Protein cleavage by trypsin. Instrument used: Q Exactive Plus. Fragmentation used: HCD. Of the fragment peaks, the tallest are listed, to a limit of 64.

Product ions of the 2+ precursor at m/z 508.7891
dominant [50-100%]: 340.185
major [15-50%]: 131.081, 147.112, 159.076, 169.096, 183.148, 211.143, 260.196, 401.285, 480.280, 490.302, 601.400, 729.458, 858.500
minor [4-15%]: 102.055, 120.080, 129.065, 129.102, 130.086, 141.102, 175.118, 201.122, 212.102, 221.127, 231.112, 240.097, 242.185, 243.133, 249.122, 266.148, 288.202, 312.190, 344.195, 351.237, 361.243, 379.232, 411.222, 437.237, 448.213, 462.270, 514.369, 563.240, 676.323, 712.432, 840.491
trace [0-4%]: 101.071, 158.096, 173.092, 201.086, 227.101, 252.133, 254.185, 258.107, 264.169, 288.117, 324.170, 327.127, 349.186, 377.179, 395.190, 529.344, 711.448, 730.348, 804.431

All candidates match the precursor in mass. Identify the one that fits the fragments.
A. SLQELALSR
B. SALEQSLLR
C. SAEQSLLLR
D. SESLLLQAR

Result: C, SAEQSLLLR.

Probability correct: 99%
Peak annotations:
- 101.07: immonium Q
- 102.06: immonium E
- 131.08: a(2)
- 159.08: b(2)
- 175.12: y(1)
- 288.12: b(3)
- 288.20: y(2)
- 401.29: y(3)
- 514.37: y(4)
- 601.40: y(5)
- 711.45: y(6)-H2O
- 712.43: y(6)-NH3
- 729.46: y(6)
- 840.49: y(7)-H2O
- 858.50: y(7)